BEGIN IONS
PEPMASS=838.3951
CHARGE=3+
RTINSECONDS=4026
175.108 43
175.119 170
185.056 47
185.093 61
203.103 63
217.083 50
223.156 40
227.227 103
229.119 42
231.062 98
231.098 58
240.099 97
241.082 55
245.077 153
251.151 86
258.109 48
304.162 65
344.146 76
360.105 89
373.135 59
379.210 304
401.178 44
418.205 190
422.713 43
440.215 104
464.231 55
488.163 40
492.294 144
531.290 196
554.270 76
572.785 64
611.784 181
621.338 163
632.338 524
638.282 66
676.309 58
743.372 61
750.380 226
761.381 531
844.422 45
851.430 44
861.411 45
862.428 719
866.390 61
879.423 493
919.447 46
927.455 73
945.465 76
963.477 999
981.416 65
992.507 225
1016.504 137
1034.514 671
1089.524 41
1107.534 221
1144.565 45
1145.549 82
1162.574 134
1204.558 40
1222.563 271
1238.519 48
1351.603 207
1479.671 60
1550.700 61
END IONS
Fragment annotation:
175.119 → y1 +R
304.162 → y2 +E
418.205 → y3 +N
531.290 → y4 +L
632.338 → y5 +T
761.381 → y6 +E
862.428 → y7 +T
963.477 → y8 +T
1034.514 → y9 +A
1162.574 → y10 +Q
379.210 → b3 +IQH
492.294 → b4 +L
621.338 → b5 +E
750.380 → b6 +E
879.423 → b7 +E
440.215 → b7(2+)
992.507 → b8 +L
1107.534 → b9 +D
554.270 → b9(2+)
1222.563 → b10 +D
611.784 → b10(2+)
1351.603 → b11 +E
676.309 → b11(2+)
1479.671 → b12 +Q
1550.700 → b13 +A
401.178 → y3-17
743.372 → y6-18
844.422 → y7-18
422.713 → y7-18(2+)
945.465 → y8-18
1016.504 → y9-18
1144.565 → y10-18
1145.549 → y10-17
572.785 → y10-18(2+)
861.411 → b7-18
1089.524 → b9-18
1204.558 → b10-18
851.430 → a7
175.108 → TT-28 internal
185.093 → TT-18 internal
203.103 → TT internal
217.083 → DE-28 internal
223.156 → HL-28 internal
229.119 → LD internal
231.062 → DD internal
231.098 → TE internal
240.099 → EQ-18 internal
245.077 → DE internal
251.151 → HL internal
258.109 → EQ internal
344.146 → LDD internal
360.105 → DDE internal
373.135 → DEQ internal
488.163 → DDEQ internal
Top hit: IQHLEEELDDEQATTETLNER
Confidence: confident
Modifications: none | Chemical formula: C103H165N29O44 | Precursor mass error: +2.8 ppm | Share of listed intensity explained: 93% | Bond coverage: 18 of 20 | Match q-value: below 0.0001 | Measured neutral mass: 2512.163 Da | Residues whose order the peaks leave open: I1-H3

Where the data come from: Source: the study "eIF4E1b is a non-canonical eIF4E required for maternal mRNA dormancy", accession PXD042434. organism=Danio rerio. Enzyme: trypsin. The experiment used HCD for fragmentation.